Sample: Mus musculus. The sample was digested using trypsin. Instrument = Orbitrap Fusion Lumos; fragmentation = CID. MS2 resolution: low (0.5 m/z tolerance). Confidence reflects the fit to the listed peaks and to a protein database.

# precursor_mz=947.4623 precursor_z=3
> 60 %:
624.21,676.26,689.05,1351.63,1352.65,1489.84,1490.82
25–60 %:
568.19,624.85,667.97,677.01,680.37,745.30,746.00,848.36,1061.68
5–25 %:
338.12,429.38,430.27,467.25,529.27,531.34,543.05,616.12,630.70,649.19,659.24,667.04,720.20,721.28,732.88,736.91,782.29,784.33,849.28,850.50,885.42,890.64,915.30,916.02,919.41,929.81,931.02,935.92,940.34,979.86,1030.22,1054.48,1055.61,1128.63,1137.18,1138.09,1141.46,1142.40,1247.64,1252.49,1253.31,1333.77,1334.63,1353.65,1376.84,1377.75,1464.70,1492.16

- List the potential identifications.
  [TMT6plex]-SATC[Carbamidomethyl]AQVNWEIPLSNGTDVTEYR
How sure: high

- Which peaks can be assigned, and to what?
  338.12  y2
467.25  y3
531.34  b8++
568.19  y4
676.26  y12++
689.05  b10++
720.20  b5
732.88  y13++
745.30  b11++
782.29  y6
848.36  b6
849.28  b6 isotope
890.64  y15++
919.41  a7
940.34  y8
979.86  b16++
1030.22  b17++
1054.48  y9
1055.61  y9 isotope
1137.18  b19++
1141.46  y10
1247.64  b9
1333.77  b22++
1334.63  y12-NH3
1351.63  y12
1352.65  y12 isotope
1376.84  b10
1377.75  b10 isotope
1464.70  y13
1489.84  b11

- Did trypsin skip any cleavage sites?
  It has none.

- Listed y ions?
  y2, y3, y4, y6, y8, y9, y10, y12, y13 and y15.

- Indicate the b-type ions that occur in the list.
  b5, b6, b8, b9, b10, b11, b16, b17, b19 and b22.